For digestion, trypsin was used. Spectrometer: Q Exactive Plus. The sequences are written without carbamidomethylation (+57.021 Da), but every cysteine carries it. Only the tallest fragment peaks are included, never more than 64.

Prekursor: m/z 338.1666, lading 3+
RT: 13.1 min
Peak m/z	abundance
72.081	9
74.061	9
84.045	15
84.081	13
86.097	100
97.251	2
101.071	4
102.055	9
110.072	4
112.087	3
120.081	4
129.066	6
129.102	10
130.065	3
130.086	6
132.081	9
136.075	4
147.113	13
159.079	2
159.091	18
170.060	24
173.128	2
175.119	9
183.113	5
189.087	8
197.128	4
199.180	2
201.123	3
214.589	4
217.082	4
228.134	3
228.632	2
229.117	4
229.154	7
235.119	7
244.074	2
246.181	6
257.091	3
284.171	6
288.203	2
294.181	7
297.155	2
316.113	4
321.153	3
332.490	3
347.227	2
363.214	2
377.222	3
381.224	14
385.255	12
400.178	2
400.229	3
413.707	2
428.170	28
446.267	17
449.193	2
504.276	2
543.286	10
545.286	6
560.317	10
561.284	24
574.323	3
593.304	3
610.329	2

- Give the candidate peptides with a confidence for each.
  1. WSEQTPHK	confident

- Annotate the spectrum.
  W immonium: 159.091
E-18 immonium: 84.045
y_3: 381.224
K-17 immonium: 84.081
y_1: 147.113
y_1-18: 129.102
y_1^2: 74.061
E immonium: 102.055
y_1-17: 130.086
y_2: 284.171
H immonium: 110.072
Q immonium: 101.071
precursor-17^3: 332.490
y_5-17: 593.304
y_5: 610.329
y_3-18: 363.214
y_7^2: 413.707
y_5-17^2: 297.155